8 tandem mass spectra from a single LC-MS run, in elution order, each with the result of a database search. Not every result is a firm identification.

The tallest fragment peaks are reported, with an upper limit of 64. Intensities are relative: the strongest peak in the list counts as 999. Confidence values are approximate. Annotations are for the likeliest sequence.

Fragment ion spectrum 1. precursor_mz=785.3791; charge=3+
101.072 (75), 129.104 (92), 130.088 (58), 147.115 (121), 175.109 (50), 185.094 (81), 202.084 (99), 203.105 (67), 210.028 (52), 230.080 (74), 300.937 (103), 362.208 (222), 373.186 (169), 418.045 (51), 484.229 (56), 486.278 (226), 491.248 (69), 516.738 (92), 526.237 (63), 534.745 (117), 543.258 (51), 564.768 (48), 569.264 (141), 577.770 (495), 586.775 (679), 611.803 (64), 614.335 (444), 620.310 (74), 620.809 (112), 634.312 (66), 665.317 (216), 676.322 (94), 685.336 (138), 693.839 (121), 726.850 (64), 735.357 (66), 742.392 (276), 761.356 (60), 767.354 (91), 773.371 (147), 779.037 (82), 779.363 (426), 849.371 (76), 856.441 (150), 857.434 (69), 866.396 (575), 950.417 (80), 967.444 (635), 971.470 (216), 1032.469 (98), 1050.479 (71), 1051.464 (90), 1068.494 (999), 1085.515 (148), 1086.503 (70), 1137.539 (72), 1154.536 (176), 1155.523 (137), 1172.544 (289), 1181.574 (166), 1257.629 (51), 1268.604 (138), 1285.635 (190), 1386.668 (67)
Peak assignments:
| m/z | ion |
|---|---|
| 147.115 | y1 +K |
| 362.208 | y3 +SQ |
| 491.248 | y4 +E |
| 665.317 | y6 +SS |
| 779.363 | y7 +N |
| 866.396 | y8 +S |
| 967.444 | y9 +T |
| 484.229 | y9^2 |
| 1068.494 | y10 +T |
| 534.745 | y10^2 |
| 1181.574 | y11 +L |
| 1268.604 | y12 +S |
| 373.186 | b3 +RTD |
| 486.278 | b4 +L |
| 614.335 | b5 +Q |
| 742.392 | b6 +Q |
| 856.441 | b7 +N |
| 971.470 | b8 +D |
| 1085.515 | b9 +N |
| 543.258 | b9^2 |
| 1172.544 | b10 +S |
| 586.775 | b10^2 |
| 1285.635 | b11 +L |
| 1386.668 | b12 +T |
| 693.839 | b12^2 |
| 129.104 | y1-H2O |
| 130.088 | y1-NH3 |
| 761.356 | y7-H2O |
| 849.371 | y8-NH3 |
| 950.417 | y9-NH3 |
| 1050.479 | y10-H2O |
| 1051.464 | y10-NH3 |
| 526.237 | y10-NH3^2 |
| 1154.536 | b10-H2O |
| 1155.523 | b10-NH3 |
| 577.770 | b10-H2O^2 |
| 634.312 | b11-H2O^2 |
| 685.336 | b12-NH3^2 |
| 735.357 | b13-H2O^2 |
| 1257.629 | a11 |
| 779.037 | parent-H2O^3 |
| 175.109 | int. TT-CO |
| 185.094 | int. TT-H2O |
| 202.084 | int. NS |
| 203.105 | int. TT |
| 230.080 | int. ND |
| 101.072 | imm(Q) |
Peptide candidates:
#1 RTDLQQNDNSLTTSNSSESQK picked at isotope +1, 99%
Modifications: none | Chemical formula: C91H153N31O42 | Protein: Adaptor protein MecA (KII88_07235, A0AB35G0Q8) | Location: 110-130 | Organism: Leuconostoc gelidum | Observed mass: 2353.115 Da (M+1 peak)

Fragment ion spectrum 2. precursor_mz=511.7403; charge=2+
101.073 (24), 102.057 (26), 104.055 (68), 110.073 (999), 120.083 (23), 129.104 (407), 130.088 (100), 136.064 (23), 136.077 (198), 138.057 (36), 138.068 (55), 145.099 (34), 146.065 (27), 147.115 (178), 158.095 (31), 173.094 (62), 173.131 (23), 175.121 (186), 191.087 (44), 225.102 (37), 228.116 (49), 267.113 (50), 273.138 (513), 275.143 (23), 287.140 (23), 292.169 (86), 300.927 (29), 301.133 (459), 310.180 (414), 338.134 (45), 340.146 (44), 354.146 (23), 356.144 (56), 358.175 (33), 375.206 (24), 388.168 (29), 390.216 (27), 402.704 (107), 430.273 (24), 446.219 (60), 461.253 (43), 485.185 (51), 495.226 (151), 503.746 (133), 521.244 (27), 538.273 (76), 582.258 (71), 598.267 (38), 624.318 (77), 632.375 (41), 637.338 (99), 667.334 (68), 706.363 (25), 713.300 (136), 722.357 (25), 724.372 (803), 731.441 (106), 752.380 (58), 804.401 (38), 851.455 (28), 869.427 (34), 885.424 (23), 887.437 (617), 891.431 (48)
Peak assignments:
| m/z | ion |
|---|---|
| 147.115 | y1 +K |
| 310.180 | y2 +Y |
| 667.334 | y5 +ELD |
| 804.401 | y6 +H |
| 402.704 | y6^2 |
| 891.431 | y7 +S |
| 446.219 | y7^2 |
| 356.144 | b3 +MSH |
| 485.185 | b4 +E |
| 598.267 | b5 +L |
| 713.300 | b6 +D |
| 129.104 | y1-H2O |
| 130.088 | y1-NH3 |
| 292.169 | y2-H2O |
| 338.134 | b3-H2O |
| 191.087 | a2 |
| 354.146 | int. SHE |
| 495.226 | int. HELD |
| 102.057 | imm(E) |
| 104.055 | imm(M) |
| 110.073 | imm(H) |
| 136.077 | imm(Y) |
Peptide candidates:
#1 MSHELDYK, 99%
Modifications: none | Chemical formula: C44H67N11O15S | Protein: Zinc-dependent alcohol dehydrogenase family protein (KII88_01880, A0AB35FY11) | Location: 306-313 | Organism: Leuconostoc gelidum | Observed mass: 1021.466 Da

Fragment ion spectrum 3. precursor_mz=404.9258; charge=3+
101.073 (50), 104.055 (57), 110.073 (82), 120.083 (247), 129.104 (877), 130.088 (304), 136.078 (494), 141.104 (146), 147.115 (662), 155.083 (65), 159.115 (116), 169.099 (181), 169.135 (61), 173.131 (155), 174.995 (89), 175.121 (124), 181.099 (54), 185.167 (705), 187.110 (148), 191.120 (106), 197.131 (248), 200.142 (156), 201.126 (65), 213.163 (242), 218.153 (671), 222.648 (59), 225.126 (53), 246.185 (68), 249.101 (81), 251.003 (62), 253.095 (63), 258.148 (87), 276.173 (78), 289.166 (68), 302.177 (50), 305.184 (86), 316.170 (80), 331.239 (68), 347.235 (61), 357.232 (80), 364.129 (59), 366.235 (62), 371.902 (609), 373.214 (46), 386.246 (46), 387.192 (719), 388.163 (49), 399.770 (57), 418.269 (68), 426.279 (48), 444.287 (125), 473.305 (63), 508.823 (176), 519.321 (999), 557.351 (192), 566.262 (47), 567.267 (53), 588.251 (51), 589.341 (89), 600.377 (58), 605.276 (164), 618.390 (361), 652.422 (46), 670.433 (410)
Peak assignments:
| m/z | ion |
|---|---|
| 147.115 | y1 +K |
| 331.239 | y3 +AL |
| 670.433 | y6 +PGK[+57.0215] |
| 399.770 | y7^2 +K |
| 473.305 | y8^2 +F |
| 508.823 | y9^2 +A |
| 557.351 | y10^2 +P |
| 371.902 | y10^3 |
| 197.131 | b2 +VP |
| 129.104 | y1-H2O |
| 130.088 | y1-NH3 |
| 169.135 | a2 |
| 316.170 | int. PAF |
| 120.083 | imm(F) |
Peptide candidates:
#1 VPAFKPGK[+57.0215]ALK, 70%
#2 something else, 30%
Observed mass: 1211.756 Da

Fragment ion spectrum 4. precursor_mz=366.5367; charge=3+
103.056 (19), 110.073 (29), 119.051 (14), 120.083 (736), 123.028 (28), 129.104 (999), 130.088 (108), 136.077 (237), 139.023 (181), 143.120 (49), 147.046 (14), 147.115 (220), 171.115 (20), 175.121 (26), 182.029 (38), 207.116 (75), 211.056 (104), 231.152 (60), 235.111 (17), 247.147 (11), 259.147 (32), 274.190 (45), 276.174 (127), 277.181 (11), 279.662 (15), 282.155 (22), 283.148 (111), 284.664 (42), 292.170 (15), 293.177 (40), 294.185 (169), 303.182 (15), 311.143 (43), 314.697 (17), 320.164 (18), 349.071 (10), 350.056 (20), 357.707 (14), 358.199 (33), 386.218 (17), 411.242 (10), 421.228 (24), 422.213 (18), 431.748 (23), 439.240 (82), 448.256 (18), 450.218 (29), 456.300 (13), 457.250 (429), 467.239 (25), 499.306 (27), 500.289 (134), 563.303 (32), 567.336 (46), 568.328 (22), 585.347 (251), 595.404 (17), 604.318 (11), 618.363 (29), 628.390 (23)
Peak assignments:
| m/z | ion |
|---|---|
| 175.121 | y1 +R |
| 274.190 | y2 +V |
| 500.289 | y4 +PE |
| 628.390 | y5 +K |
| 314.697 | y5^2 |
| 431.748 | y7^2 +SF |
| 235.111 | b2 +YA |
| 207.116 | a2 |
| 120.083 | imm(F) |
| 136.077 | imm(Y) |
Peptide candidates:
#1 YASFKPEVR picked at isotope +1, 55%
#2 something else, 45%
Observed mass: 1096.588 Da (M+1 peak)

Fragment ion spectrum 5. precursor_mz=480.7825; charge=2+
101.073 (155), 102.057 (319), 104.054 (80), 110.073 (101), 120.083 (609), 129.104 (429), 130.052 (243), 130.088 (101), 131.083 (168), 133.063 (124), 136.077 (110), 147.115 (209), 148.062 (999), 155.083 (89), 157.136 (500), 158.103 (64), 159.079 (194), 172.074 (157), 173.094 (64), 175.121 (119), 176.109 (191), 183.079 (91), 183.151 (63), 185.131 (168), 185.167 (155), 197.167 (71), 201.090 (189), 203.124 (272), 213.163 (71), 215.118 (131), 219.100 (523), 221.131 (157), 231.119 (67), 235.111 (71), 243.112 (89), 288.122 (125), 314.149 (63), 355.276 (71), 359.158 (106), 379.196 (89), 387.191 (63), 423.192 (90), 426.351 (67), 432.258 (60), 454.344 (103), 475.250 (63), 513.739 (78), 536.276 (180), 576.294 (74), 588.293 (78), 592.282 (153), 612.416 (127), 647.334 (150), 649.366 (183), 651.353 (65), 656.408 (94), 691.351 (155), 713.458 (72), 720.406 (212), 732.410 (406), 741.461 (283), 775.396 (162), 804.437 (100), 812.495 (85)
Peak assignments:
| m/z | ion |
|---|---|
| 148.062 | y1 +E |
| 219.100 | y2 +A |
| 355.276 | b3 +KIL |
| 454.344 | b4 +V |
| 612.416 | b6 +SA |
| 741.461 | b7 +E |
| 812.495 | b8 +A |
| 130.052 | y1-H2O |
| 201.090 | y2-H2O |
| 426.351 | a4 |
| 288.122 | int. SAE |
| 359.158 | int. SAEA |
| 387.191 | int. VSAE |
| 102.057 | imm(E) |
Peptide candidates:
#1 KILVSAEAE picked at isotope +1, 99%
Modifications: none | Chemical formula: C42H74N10O15 | Observed mass: 959.550 Da (M+1 peak)

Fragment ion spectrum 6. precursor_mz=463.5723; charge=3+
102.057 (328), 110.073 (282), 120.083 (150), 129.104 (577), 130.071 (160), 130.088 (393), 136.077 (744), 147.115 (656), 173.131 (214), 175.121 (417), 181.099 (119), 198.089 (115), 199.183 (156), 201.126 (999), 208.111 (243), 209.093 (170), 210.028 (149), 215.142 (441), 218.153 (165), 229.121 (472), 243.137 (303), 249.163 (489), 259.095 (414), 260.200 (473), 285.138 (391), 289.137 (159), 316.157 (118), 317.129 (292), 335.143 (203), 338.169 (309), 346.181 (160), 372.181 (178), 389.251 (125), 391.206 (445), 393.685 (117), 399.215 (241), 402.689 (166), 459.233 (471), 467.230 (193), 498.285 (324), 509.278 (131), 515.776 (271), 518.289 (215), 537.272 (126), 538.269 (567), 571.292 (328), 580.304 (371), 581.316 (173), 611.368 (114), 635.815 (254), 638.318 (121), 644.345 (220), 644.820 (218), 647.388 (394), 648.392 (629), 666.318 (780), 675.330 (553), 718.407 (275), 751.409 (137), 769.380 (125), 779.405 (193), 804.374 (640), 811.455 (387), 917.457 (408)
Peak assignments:
| m/z | ion |
|---|---|
| 175.121 | y1 +R |
| 467.230 | y3 +YE |
| 538.269 | y4 +A |
| 675.330 | y5 +H |
| 338.169 | y5^2 |
| 804.374 | y6 +E |
| 402.689 | y6^2 |
| 917.457 | y7 +I |
| 459.233 | y7^2 |
| 515.776 | y8^2 +I |
| 580.304 | y9^2 +E |
| 644.820 | y10^2 +E |
| 229.121 | b2 +VE |
| 393.685 | y6-H2O^2 |
| 571.292 | y9-H2O^2 |
| 635.815 | y10-H2O^2 |
| 201.126 | a2 |
| 372.181 | int. EEI |
| 102.057 | imm(E) |
| 110.073 | imm(H) |
| 136.077 | imm(Y) |
Peptide candidates:
#1 VEEIIEHAYER picked at isotope +1, 99%
Modifications: none | Chemical formula: C61H94N16O21 | Protein: Ribonuclease R (rnr, A0AB35FX91) | Location: 129-139 | Organism: Leuconostoc gelidum | Observed mass: 1387.695 Da (M+1 peak)

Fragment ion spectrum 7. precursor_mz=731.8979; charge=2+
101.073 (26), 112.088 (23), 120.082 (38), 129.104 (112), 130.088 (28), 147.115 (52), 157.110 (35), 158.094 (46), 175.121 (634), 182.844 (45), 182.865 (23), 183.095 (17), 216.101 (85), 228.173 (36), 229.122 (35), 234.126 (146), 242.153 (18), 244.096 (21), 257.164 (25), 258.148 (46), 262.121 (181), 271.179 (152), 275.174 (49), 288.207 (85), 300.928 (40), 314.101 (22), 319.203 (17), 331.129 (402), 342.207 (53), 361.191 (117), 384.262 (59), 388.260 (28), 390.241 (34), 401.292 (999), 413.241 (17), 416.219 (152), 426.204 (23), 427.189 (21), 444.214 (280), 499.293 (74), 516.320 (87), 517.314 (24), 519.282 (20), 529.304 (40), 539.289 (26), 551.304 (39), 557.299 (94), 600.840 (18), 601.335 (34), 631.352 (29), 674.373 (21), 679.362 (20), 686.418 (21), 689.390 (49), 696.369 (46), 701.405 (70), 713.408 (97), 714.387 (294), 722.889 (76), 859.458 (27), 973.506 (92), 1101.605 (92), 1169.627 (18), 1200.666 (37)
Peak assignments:
| m/z | ion |
|---|---|
| 147.115 | y1 +K |
| 275.174 | y2 +Q |
| 388.260 | y3 +L |
| 631.352 | y5 +NE |
| 859.458 | y7 +EV |
| 973.506 | y8 +N |
| 1101.605 | y9 +K |
| 551.304 | y9^2 |
| 1200.666 | y10 +V |
| 600.840 | y10^2 |
| 674.373 | y11^2 +F |
| 262.121 | b2 +NF |
| 361.191 | b3 +V |
| 129.104 | y1-H2O |
| 130.088 | y1-NH3 |
| 257.164 | y2-H2O |
| 258.148 | y2-NH3 |
| 499.293 | y4-H2O |
| 234.126 | a2 |
| 722.889 | parent-NH3^2 |
| 101.073 | imm(Q) |
| 120.082 | imm(F) |
Peptide candidates:
#1 NFVKNEVNELQK picked at isotope +1, 99%
Modifications: none | Chemical formula: C64H104N18O21 | Observed mass: 1461.781 Da (M+1 peak)

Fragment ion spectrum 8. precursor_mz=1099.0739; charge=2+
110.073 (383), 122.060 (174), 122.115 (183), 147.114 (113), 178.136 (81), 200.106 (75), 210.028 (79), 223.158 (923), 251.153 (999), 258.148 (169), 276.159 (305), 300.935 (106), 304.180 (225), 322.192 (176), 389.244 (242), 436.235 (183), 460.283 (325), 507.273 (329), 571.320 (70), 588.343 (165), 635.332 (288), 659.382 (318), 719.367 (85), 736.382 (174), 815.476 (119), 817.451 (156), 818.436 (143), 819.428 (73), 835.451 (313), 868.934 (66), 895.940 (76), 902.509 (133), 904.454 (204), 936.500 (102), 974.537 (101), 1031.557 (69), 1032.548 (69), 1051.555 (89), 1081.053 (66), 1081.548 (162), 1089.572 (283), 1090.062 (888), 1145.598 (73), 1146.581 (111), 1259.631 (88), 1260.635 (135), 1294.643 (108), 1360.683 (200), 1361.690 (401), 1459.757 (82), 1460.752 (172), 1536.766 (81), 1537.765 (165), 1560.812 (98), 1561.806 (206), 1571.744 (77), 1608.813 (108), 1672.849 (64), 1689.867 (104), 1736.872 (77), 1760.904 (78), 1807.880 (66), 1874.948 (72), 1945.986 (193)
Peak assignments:
| m/z | ion |
|---|---|
| 147.114 | y1 +K |
| 276.159 | y2 +E |
| 389.244 | y3 +I |
| 460.283 | y4 +A |
| 588.343 | y5 +Q |
| 659.382 | y6 +A |
| 815.476 | y8 +GV |
| 902.509 | y9 +S |
| 1031.557 | y10 +E |
| 1145.598 | y11 +N |
| 1259.631 | y12 +N |
| 1360.683 | y13 +T |
| 1459.757 | y14 +V |
| 1560.812 | y15 +T |
| 251.153 | b2 +HI |
| 322.192 | b3 +A |
| 436.235 | b4 +N |
| 507.273 | b5 +A |
| 635.332 | b6 +Q |
| 736.382 | b7 +T |
| 835.451 | b8 +V |
| 936.500 | b9 +T |
| 1536.766 | b15 |
| 258.148 | y2-H2O |
| 571.320 | y5-NH3 |
| 304.180 | b3-H2O |
| 1146.581 | b11-H2O |
| 223.158 | a2 |
| 200.106 | int. AQ |
| 110.073 | imm(H) |
| 1260.635 | y12+i |
| 1361.690 | y13+i |
| 1460.752 | y14+i |
| 1537.765 | b15+i |
| 1561.806 | y15+i |
Peptide candidates:
#1 HIANAQTVTNNESGVAQAIEK picked at isotope +2, 80%
#2 HIANAQTVTNN[+0.9840]ESGVAQAIEK picked at isotope +1, 15%
Protein: Cof-type HAD-IIB family hydrolase (KII88_08440, A0AB35G147) | Location: 247-267 | Organism: Leuconostoc gelidum | Observed mass: 2196.133 Da (M+2 peak)

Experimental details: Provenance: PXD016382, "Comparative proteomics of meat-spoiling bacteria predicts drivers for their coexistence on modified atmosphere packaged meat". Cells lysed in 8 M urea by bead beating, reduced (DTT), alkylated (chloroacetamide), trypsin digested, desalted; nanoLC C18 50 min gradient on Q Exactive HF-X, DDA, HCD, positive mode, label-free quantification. Recorded for this sample: material: bacterial cells; medium: meat simulation medium; time: exponential growth phase. Protein digestion was performed with trypsin. MS instrument: Q Exactive HF-X | fragmentation: HCD.